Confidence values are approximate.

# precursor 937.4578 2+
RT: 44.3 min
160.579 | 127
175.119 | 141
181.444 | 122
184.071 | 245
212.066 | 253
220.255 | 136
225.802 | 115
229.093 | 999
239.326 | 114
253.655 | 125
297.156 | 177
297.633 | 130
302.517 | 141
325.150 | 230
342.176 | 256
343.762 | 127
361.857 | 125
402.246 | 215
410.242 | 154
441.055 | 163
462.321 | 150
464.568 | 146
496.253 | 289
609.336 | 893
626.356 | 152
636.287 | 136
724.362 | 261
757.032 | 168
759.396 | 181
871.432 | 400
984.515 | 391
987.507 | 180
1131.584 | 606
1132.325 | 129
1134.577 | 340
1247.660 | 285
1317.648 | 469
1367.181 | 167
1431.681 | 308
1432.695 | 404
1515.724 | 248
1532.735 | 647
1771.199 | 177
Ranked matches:
1. NNLTNGEFIFDLGYTR [secure]
Elemental formula: C84H124N22O27; Calculated mass: 1872.9006 Da; Precursor error: +0.2 ppm; Matched intensity: 61%; Bond coverage: 11 of 15; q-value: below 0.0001; From protein: Uncharacterized protein (Fjoh_2068, A5FI74); Residues: 215-230; Observed mass: 1872.901 Da; Stretches of unproven order: G6-E7, G13-T15
Fragment annotation: 175.119: y1+ +R | 496.253: y4+ +GYT | 609.336: y5+ +L | 724.362: y6+ +D | 871.432: y7+ +F | 984.515: y8+ +I | 1131.584: y9+ +F | 1317.648: y11+ +GE | 1431.681: y12+ +N | 1532.735: y13+ +T | 229.093: b2+ +NN | 342.176: b3+ +L | 1515.724: y13-NH3+ | 212.066: b2-NH3+ | 325.150: b3-NH3+ | 1432.695: y12+ isotope

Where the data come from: Sample from Flavobacterium johnsoniae UW101. Recorded for this sample: strain: UW101; extract: SDS-PAGE gel bands, trypsin digest. Proteins were cut into peptides with trypsin. The instrument in this experiment was Orbitrap Fusion Lumos.